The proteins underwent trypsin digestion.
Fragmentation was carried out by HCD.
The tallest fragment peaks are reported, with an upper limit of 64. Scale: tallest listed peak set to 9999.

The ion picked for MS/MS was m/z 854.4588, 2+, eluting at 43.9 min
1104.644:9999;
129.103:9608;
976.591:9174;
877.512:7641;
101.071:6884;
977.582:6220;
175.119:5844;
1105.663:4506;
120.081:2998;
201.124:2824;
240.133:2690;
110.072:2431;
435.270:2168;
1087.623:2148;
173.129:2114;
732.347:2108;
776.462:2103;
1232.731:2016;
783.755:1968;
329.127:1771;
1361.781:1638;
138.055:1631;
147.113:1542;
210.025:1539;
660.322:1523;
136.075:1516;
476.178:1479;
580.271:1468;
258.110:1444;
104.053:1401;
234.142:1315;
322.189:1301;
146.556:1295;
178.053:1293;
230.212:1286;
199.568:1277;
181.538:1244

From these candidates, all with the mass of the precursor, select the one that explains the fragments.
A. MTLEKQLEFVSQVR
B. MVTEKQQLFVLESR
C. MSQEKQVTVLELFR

C

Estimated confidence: secure
Labelled peaks:
mz,ion
175.12,y1
322.19,y2
435.27,y3
776.46,y6
877.51,y7
976.59,y8
1104.64,y9
1232.73,y10
1361.78,y11
476.18,b4
732.35,b6
1087.62,y9-17
329.13,b3-18
173.13,internal VT-28
201.12,internal VT
258.11,internal QE
101.07,immonium Q
104.05,immonium M
120.08,immonium F